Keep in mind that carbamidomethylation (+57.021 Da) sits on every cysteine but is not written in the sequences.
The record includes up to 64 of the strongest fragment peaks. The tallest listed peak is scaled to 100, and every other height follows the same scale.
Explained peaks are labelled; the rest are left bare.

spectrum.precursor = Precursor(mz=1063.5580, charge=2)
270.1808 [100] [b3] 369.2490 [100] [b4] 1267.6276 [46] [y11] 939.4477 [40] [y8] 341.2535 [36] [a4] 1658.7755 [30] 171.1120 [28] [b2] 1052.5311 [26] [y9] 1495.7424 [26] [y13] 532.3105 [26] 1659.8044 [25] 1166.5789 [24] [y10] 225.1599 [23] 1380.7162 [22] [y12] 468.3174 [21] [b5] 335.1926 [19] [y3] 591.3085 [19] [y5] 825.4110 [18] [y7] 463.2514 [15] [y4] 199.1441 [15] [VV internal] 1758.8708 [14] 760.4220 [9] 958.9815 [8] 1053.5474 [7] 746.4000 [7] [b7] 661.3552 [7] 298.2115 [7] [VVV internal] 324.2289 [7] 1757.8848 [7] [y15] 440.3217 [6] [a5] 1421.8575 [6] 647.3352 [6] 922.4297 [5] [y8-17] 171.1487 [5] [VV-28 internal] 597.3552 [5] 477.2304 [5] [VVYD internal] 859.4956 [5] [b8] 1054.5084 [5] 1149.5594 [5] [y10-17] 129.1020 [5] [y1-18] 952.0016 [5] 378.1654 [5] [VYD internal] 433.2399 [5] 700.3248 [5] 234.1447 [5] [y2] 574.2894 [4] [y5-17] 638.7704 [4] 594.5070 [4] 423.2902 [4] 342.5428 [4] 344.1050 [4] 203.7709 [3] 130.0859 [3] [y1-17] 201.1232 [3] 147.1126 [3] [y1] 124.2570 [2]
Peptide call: VAVVVYDITNLNSFQQTSK
Chance of being right: 99%
Modified residues: none
Formula: C95H152N24O31
Calculated mass: 2125.1055 Da
Backbone bonds with an ion: 16 of 18
Source protein: Ras-related protein Rab-6B (RAB6B, Q9NRW1)
Protein positions: 88-106
Taxon: Homo sapiens
Precursor neutral mass: 2125.101 Da
Residues whose order the peaks leave open: V1-A2, S13-F14

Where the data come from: The sample comes from Homo sapiens. MS/MS fragmentation: HCD.